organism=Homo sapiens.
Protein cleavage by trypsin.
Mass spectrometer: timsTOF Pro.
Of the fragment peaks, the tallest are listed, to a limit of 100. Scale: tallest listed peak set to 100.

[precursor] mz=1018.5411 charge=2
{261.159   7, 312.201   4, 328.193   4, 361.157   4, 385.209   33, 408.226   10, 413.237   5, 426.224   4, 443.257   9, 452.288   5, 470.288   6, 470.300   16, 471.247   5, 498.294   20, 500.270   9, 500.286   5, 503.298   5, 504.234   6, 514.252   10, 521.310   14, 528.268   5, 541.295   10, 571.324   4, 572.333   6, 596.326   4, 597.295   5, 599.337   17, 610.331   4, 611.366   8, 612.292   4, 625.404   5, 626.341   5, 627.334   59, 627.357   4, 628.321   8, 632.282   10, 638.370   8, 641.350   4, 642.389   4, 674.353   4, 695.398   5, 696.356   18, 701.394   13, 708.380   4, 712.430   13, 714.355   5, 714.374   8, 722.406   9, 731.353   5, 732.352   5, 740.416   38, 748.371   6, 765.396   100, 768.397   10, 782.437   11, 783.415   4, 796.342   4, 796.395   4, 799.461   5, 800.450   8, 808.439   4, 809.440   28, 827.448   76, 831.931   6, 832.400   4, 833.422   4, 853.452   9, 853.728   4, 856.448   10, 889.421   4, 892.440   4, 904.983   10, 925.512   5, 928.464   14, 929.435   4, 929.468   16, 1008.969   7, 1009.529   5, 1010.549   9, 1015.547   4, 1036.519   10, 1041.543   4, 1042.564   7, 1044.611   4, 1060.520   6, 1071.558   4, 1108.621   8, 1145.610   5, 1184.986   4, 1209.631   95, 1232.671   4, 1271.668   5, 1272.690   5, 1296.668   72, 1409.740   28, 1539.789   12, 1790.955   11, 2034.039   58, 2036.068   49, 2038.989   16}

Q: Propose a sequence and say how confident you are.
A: DLVGLELSPALYPM[Oxidation]LFNK
Posterior probability: 0.99

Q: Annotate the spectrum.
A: 765.40 = y6 | 1209.63 = y10 | 827.45 = b8 | 1296.67 = y11 | 627.33 = b6 | 2036.07 = parent | 740.42 = b7 | 385.21 = b4 | 809.44 = b8-H2O | 1409.74 = y12 | 498.29 = b5 | 599.34 = a6 | 929.47 = y7 13C | 470.30 = a5 | 521.31 = y4 | 928.46 = y7 | 701.39 = y6-CH4SO | 1790.96 = y16-NH3 | 408.23 = y3 | 722.41 = b7-H2O | 1108.62 = b11 | 261.16 = y2 | 748.37 = y6-NH3 | 1271.67 = b12 | 1009.53 = parent-H2O++ | 503.30 = y4-H2O | 413.24 = internal GLEL | 1041.54 = y8 | 1232.67 = y11-CH4SO | 328.19 = b3

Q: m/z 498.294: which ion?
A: The peak at m/z 498.294 is b5: the first 5 residues (DLVGL), charge 1+.

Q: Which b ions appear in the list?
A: b3, b4, b5, b6, b7, b8, b11 and b12.

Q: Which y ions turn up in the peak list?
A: y2, y3, y4, y6, y7, y8, y10, y11 and y12.

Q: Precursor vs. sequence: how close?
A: The calculated m/z equals 1018.5423; accordingly, the error equals -1.2 ppm.